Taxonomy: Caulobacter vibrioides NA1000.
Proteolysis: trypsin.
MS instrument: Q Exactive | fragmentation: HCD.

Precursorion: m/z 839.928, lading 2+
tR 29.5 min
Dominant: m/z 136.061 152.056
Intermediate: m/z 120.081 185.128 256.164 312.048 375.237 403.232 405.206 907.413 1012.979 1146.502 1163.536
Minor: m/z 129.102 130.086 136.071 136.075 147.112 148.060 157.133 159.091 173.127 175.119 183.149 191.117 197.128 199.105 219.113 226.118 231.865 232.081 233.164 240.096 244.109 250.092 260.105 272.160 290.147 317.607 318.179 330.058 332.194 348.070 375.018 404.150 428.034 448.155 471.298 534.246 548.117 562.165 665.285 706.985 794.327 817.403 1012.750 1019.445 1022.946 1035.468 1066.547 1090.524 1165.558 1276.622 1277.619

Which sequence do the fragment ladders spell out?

The precursor appears at m/z 839.928 with charge 2+; its neutral mass is 1677.841 Da.

In the y series, reading runs from the C-terminus and begins at water plus a proton (19.018):
y1 147.112: +128.094 = K
y3 318.179: +171.067 = a gap (could be G + N, in either order)
y4 405.206: +87.027 = S
y5 534.246: +129.040 = E
y6 665.285: +131.039 = M
y7 794.327: +129.042 = E
y8 907.413: +113.086 = L/I
y9 1035.468: +128.055 = Q
y10 1163.536: +128.068 = Q
y11 1276.622: +113.086 = L/I
Subtracting the last y ion from MH+: 402.23 = a gap that this step does not resolve

The b series is read from the N-terminus and starts from a proton (1.007):
b2 185.128: +184.121 = a gap (could be A + L/I, in either order)
b3 256.164: +71.036 = A
b4 403.232: +147.068 = F

Result: <184.121>AFLQQLEMES<171.067>K, incomplete where a mass is shown. L stands for leucine or isoleucine, which have the same mass.

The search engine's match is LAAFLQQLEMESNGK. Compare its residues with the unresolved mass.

184.121: LA, 184.121 by calculation
171.067: NG, 171.064 by calculation
Peptide mass: 1677.840 Da (calculated).

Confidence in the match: 99%
Annotated peaks:
120.08	immonium F
129.10	y1-H2O
130.09	y1-NH3
147.11	y1
157.13	a2
185.13	b2
256.16	b3
290.15	internal AAF
318.18	y3
332.19	internal AFL
375.24	a4
403.23	b4
405.21	y4
534.25	y5
665.29	y6
794.33	y7
907.41	y8
1035.47	y9
1146.50	y10-NH3
1163.54	y10
1276.62	y11
1277.62	y11 13C